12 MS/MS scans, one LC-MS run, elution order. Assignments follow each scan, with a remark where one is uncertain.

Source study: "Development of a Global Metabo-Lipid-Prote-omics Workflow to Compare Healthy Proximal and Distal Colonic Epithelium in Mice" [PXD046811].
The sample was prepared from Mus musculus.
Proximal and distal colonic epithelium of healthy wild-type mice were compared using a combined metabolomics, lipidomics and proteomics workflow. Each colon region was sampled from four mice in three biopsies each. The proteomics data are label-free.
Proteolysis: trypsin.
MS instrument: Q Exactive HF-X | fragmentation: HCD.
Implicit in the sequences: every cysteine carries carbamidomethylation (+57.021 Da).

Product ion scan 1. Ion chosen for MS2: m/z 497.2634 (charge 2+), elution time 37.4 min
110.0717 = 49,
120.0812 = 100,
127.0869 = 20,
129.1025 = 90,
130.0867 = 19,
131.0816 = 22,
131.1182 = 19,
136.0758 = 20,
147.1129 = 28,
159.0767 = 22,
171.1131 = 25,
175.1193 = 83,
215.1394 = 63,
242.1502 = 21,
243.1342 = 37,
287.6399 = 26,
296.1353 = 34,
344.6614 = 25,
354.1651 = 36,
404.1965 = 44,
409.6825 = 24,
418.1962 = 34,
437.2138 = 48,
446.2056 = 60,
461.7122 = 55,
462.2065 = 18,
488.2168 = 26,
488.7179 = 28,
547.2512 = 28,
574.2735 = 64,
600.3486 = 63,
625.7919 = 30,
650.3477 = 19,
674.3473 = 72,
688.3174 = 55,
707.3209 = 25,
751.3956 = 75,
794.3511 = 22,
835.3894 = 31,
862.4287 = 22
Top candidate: LETSTSSLR
Confidence in the match: highly likely, 90%
Lower-ranked matches: n/a
Cleavages seen: 3 of 8 | Protein's organism: Mus musculus
Peak assignments:
- y1, 175.1193
- y6, 650.3477
- y7, 751.3956
- b2, 243.1342
- y8-H2O, 862.4287
- b7-H2O, 688.3174
- a2, 215.1394

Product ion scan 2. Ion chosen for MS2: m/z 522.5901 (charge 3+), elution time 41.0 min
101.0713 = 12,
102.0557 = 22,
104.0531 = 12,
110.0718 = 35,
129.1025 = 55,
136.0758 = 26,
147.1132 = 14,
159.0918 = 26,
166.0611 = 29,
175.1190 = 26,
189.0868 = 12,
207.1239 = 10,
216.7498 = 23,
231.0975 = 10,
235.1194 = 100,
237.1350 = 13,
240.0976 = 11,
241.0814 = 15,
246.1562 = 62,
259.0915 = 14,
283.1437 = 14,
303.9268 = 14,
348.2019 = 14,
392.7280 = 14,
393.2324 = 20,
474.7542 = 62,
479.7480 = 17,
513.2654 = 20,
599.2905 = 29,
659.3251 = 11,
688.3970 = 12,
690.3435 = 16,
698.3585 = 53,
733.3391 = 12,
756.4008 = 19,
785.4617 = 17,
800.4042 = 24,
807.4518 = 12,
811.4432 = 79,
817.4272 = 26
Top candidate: TSMVDSKPAAAVTCK
Confidence in the match: about even, 60%
Lower-ranked matches: n/a
Peak assignments:
- y1, 147.1132
- y8, 817.4272
- b2, 189.0868
- y1-H2O, 129.1025
- y8-NH3, 800.4042
- imm. M, 104.0531

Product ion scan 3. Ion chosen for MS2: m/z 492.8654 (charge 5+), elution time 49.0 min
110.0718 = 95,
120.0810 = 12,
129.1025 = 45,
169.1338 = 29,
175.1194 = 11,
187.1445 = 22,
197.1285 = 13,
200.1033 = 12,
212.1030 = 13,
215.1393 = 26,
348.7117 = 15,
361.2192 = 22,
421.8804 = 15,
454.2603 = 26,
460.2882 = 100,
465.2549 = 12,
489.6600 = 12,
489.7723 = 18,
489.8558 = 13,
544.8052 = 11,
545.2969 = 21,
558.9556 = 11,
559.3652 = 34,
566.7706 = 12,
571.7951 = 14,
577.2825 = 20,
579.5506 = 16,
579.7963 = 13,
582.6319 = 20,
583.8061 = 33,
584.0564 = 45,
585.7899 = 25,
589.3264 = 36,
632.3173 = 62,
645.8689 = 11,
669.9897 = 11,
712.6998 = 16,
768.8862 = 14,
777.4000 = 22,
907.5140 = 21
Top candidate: KPVKDFASCHLAQAPNHVVVSR
Confidence in the match: almost certain, 99%
Lower-ranked matches: n/a
Cleavages seen: 10 of 21
Peak assignments:
- y1, 175.1194
- y3, 361.2192
- y4, 460.2882
- y6++, 348.7117
- y8, 907.5140
- y8++, 454.2603
- y11++, 589.3264
- y12++, 645.8689
- y15+++, 558.9556
- y16+++, 582.6319
- y19+++, 712.6998
- b10++, 585.7899
- b14++, 777.4000
- y10-H2O++, 544.8052
- y10-NH3++, 545.2969
- b10-NH3++, 577.2825
- b14-NH3++, 768.8862
- internal-PV-CO, 169.1338
- internal-PV, 197.1285
- internal-AQ, 200.1033
- internal-PN, 212.1030
- imm. H, 110.0718
- imm. F, 120.0810

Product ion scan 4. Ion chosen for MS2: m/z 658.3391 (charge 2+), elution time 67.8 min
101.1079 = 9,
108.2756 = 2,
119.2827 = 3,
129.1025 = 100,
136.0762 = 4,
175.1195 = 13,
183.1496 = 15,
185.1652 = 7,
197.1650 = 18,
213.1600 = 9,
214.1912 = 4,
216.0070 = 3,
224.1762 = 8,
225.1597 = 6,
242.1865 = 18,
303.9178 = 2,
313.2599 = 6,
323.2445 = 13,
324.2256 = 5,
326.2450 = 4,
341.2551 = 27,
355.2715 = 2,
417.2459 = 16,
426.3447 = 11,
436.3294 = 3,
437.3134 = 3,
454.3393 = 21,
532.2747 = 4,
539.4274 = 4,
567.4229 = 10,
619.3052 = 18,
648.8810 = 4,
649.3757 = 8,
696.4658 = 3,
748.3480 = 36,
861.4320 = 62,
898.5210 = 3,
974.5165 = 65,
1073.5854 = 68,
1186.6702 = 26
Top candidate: SKFFIEEM[Oxidation]IR
Confidence in the match: about even, 40%
Lower-ranked matches: KSFFIEEM[Oxidation]IR (less likely, 5%)
Two adjacent residues could be the other way round.
Peak assignments under the best match:
- y1, 175.1195
- imm. K, 101.1079

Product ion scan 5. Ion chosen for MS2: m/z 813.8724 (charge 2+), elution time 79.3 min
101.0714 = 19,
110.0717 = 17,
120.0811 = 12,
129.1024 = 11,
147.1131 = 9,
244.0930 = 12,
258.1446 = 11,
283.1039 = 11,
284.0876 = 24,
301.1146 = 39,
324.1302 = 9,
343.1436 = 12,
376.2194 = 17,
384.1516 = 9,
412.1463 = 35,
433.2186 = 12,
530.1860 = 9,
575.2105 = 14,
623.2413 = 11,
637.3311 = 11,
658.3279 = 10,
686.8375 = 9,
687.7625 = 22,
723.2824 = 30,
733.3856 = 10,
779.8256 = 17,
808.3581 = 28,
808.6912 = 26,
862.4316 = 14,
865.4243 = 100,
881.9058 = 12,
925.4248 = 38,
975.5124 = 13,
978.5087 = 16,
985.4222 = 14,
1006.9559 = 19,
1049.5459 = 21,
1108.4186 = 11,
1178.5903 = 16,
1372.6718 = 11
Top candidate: FSCEQLETDLAASR
Confidence in the match: about even, 60%
Lower-ranked matches: n/a
Peak assignments:
- y7, 733.3856
- y8, 862.4316
- y9, 975.5124
- imm. Q, 101.0714
- imm. F, 120.0811
Probably co-isolated: QGDQYSCMVGHEALPMNFTQK/3 at m/z 814.36, with y1 147.1131, b3 301.1146, y3 376.2194, y5 637.3311, y7 865.4243, y8 978.5087, y9 1049.5459, y10 1178.5903, y12 1372.6718

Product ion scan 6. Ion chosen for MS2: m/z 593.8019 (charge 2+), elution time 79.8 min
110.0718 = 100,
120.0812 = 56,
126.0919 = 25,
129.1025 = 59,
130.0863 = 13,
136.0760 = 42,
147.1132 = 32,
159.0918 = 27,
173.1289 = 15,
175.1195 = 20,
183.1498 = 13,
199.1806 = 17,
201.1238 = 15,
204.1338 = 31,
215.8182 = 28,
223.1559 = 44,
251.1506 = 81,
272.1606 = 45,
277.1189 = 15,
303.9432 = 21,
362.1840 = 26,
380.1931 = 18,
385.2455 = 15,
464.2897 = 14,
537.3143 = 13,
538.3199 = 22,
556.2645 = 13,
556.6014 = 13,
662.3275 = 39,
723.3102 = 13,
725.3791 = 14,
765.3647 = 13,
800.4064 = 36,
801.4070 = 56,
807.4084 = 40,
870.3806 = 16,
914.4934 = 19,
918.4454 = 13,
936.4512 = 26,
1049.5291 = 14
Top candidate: HLEPMDFLGK
Confidence in the match: almost certain, 99%
Lower-ranked matches: n/a
Cleavages seen: 7 of 9 | Protein's organism: Mus musculus
Peak assignments:
- y1, 147.1132
- y2, 204.1338
- y4, 464.2897
- y7, 807.4084
- y8, 936.4512
- y9, 1049.5291
- b2, 251.1506
- b3, 380.1931
- b6, 723.3102
- b7, 870.3806
- y1-H2O, 129.1025
- y1-NH3, 130.0863
- y8-H2O, 918.4454
- b3-H2O, 362.1840
- a2, 223.1559
- imm. H, 110.0718
- imm. F, 120.0812

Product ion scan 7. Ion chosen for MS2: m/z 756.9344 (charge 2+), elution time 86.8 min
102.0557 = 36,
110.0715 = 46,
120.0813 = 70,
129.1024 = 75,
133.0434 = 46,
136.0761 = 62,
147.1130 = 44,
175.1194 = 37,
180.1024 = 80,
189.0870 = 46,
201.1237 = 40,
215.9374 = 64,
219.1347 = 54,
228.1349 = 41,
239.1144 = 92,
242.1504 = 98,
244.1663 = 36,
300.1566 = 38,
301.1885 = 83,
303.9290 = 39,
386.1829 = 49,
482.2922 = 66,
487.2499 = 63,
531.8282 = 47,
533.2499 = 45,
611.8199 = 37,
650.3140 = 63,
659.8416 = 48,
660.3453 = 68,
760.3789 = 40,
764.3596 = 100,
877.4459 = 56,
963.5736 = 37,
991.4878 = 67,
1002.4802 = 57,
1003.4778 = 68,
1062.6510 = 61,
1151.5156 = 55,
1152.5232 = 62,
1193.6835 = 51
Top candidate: IQIQRPQVVMTSL
Confidence in the match: highly likely, 90%
Lower-ranked matches: n/a
Cleavages seen: 5 of 12 | Protein's organism: Mus musculus
Peak assignments:
- y2, 219.1347
- b2, 242.1504
- b8, 963.5736
- b8++, 482.2922
- b9, 1062.6510
- b9++, 531.8282
- b10, 1193.6835
- y2-H2O, 201.1237
Probably co-isolated: THFFLNAGNLCNLNYGEGPK/3 at m/z 756.03, with y1 147.1130, b2 239.1144, y2 244.1663, y3 301.1885, b3 386.1829, y5 487.2499, b4 533.2499, y6 650.3140, b6 760.3789, y7 764.3596, y8 877.4459, y9 991.4878, b9 1002.4802, y10 1151.5156

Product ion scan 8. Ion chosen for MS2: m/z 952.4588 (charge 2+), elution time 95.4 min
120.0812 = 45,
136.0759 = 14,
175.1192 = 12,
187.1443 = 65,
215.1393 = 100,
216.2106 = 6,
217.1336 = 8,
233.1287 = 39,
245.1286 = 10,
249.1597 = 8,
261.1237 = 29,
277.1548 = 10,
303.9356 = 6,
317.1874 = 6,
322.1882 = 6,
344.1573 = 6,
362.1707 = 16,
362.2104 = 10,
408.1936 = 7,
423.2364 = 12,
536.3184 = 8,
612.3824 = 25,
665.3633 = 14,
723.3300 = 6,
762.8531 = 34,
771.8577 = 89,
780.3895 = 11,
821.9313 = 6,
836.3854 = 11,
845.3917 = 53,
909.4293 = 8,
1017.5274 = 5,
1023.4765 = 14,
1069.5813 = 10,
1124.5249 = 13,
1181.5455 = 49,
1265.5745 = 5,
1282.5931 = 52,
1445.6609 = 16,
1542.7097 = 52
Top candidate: TLFPYTGTNEDELTFR
Confidence in the match: almost certain, 99%
Lower-ranked matches: n/a
Cleavages seen: 14 of 15 | Protein's organism: Mus musculus
Peak assignments:
- y1, 175.1192
- y2, 322.1882
- y3, 423.2364
- y4, 536.3184
- y5, 665.3633
- y7, 909.4293
- y8, 1023.4765
- y10, 1181.5455
- y11, 1282.5931
- y12, 1445.6609
- y12++, 723.3300
- y13, 1542.7097
- y13++, 771.8577
- y14++, 845.3917
- b2, 215.1393
- b3, 362.2104
- b7, 780.3895
- b10, 1124.5249
- y11-NH3, 1265.5745
- y13-H2O++, 762.8531
- y14-H2O++, 836.3854
- a2, 187.1443
- internal-FP-CO, 217.1336
- internal-PY-CO, 233.1287
- internal-FP, 245.1286
- internal-PY, 261.1237
- internal-PYT, 362.1707
- internal-FPY, 408.1936
- imm. F, 120.0812
- imm. Y, 136.0759

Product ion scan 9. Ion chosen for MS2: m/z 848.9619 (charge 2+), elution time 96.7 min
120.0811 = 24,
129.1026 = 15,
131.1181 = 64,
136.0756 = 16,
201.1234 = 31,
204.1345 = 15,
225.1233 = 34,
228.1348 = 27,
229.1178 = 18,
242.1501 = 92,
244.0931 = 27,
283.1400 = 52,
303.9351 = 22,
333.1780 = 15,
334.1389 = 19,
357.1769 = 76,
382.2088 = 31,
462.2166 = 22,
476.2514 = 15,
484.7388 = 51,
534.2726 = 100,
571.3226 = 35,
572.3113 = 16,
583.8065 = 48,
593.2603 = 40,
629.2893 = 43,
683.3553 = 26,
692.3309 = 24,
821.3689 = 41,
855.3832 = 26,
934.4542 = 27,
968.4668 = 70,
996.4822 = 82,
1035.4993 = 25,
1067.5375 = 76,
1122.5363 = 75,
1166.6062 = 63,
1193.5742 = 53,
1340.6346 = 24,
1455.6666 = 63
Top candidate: RDIEDPEIVVQATVL
Confidence in the match: highly likely, 90%
Lower-ranked matches: n/a
Cleavages seen: 6 of 14 | Protein's organism: Mus musculus
Peak assignments:
- b5, 629.2893
- b7, 855.3832
- b8, 968.4668
- b8++, 484.7388
- b9, 1067.5375
- b9++, 534.2726
- b10, 1166.6062
- b10++, 583.8065
- b12++, 683.3553

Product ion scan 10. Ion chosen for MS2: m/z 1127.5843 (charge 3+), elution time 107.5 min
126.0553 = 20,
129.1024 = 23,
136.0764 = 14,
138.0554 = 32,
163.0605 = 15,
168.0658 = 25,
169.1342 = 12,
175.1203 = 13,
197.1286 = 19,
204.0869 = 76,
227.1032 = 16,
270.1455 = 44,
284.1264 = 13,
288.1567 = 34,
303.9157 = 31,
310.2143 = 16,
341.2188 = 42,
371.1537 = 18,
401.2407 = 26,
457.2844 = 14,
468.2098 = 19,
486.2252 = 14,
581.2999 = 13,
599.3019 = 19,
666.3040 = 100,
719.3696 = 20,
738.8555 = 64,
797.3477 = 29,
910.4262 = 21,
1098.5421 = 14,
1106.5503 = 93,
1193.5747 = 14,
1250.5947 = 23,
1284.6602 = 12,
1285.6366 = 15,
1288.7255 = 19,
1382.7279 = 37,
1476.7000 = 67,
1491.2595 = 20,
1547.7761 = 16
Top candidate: STVLSEPVLFLKPSTAYAPEGSPVLMPAYCR
Confidence in the match: highly likely, 90%
Lower-ranked matches: n/a
Cleavages seen: 12 of 30 | Protein's organism: Mus musculus
Peak assignments:
- y1, 175.1203
- y5, 666.3040
- y6, 797.3477
- y7, 910.4262
- y9, 1106.5503
- y10, 1193.5747
- y11, 1250.5947
- y13, 1476.7000
- y13++, 738.8555
- y23++, 1284.6602
- y25++, 1382.7279
- b3, 288.1567
- b4, 401.2407
- b3-H2O, 270.1455
- b6-H2O, 599.3019
- internal-PV-CO, 169.1342
- internal-PV, 197.1286
- internal-EP, 227.1032
- internal-PEG, 284.1264
- internal-PVL, 310.2143
- internal-PVLF, 457.2844
- internal-PEGSP, 468.2098
- imm. Y, 136.0764

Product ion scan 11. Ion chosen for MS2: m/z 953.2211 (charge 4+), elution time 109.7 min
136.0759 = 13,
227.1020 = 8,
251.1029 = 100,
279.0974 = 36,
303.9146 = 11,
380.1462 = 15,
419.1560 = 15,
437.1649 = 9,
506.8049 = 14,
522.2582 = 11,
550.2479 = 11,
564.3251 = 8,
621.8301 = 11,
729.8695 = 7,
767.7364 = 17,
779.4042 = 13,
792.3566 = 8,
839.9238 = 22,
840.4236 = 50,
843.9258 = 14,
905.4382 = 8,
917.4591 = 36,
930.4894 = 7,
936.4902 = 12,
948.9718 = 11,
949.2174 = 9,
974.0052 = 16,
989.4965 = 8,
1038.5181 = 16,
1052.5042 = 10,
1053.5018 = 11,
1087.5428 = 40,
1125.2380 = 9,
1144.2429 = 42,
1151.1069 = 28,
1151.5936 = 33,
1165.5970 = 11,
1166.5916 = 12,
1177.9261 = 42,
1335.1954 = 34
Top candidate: DYTGLFFCHPLSAPGSLIFEVTDDDQQSLRRPK
Confidence in the match: almost certain, 99%
Lower-ranked matches: n/a
Cleavages seen: 16 of 32 | Protein's organism: Mus musculus
Peak assignments:
- y8++, 506.8049
- y9++, 564.3251
- y10++, 621.8301
- y12++, 729.8695
- y13++, 779.4042
- y14++, 843.9258
- y15++, 917.4591
- y16++, 974.0052
- y20++, 1151.1069
- y20+++, 767.7364
- y24++, 1335.1954
- y26+++, 989.4965
- y27+++, 1038.5181
- y28+++, 1087.5428
- y29+++, 1125.2380
- y30+++, 1144.2429
- y31+++, 1177.9261
- b2, 279.0974
- b3, 380.1462
- b4, 437.1649
- b5, 550.2479
- b4-H2O, 419.1560
- b19-H2O++, 1053.5018
- a2, 251.1029
- a5, 522.2582
- p-NH3++++, 948.9718
- imm. Y, 136.0759
- p-NH3++++ iso1, 949.2174

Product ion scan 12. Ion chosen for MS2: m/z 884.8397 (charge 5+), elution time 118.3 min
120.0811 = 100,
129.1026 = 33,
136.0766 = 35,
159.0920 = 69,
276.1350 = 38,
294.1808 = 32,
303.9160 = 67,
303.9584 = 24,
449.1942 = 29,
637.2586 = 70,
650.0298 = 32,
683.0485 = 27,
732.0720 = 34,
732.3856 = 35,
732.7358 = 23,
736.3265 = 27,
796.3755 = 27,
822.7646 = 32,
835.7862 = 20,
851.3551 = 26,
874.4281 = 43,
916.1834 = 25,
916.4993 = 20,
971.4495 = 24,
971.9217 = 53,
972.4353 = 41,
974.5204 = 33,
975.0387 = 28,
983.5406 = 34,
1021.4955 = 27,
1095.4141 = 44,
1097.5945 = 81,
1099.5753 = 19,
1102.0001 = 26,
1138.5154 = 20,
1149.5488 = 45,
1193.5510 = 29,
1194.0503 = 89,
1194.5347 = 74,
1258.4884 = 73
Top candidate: KTQLEHILLRPDTYIGSVEPLTQLMWVYDEDVGMNCR
Confidence in the match: highly likely, 90%
Lower-ranked matches: n/a
Cleavages seen: 9 of 36 | Protein's organism: Mus musculus
Peak assignments:
- y3, 449.1942
- y5, 637.2586
- y6, 736.3265
- y7, 851.3551
- y9, 1095.4141
- y10, 1258.4884
- b17++, 983.5406
- b19++, 1097.5945
- b19+++, 732.0720
- b24+++, 916.1834
- b17-NH3++, 975.0387
- imm. Y, 136.0766
- imm. W, 159.0920